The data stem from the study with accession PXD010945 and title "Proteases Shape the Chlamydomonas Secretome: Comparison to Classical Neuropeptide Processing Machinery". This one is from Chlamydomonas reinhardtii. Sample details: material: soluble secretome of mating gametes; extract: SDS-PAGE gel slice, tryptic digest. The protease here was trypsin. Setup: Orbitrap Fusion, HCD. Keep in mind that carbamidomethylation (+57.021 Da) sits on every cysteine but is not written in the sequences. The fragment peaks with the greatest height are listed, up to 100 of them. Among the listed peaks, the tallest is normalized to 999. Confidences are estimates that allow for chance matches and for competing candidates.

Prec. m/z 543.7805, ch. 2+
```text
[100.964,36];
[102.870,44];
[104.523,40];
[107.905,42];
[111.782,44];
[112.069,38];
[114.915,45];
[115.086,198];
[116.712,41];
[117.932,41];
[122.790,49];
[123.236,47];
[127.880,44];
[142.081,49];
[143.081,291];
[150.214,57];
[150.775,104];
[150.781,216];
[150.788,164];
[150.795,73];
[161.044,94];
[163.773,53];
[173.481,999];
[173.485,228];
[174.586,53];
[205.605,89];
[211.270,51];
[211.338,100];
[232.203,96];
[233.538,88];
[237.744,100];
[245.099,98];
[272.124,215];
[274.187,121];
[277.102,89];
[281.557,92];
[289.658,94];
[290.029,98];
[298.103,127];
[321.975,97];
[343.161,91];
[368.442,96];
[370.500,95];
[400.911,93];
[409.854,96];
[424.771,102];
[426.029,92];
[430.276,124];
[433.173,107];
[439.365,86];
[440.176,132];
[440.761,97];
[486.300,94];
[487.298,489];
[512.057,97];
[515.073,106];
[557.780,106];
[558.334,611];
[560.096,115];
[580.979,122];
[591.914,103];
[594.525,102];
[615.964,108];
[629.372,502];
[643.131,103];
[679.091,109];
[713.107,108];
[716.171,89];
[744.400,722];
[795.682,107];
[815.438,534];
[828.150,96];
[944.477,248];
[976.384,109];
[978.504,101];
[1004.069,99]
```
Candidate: AAEADAAGGVVR
Chance of being right: 0.99
Alternatives: none close
Matched intensity: 39%
Bonds covered: 8 of 11
Protein match: Homoserine dehydrogenase (CHLRE_02g109550v5, A0A2K3E2W1)
Peak identities: y8 744.400; y6 558.334; y9 815.438; y7 629.372; y5 487.298; b2 143.081; y10 944.477; b3 272.124; a2 115.086; b5-H2O 440.176; y4 430.276; y2 274.187; b4 343.161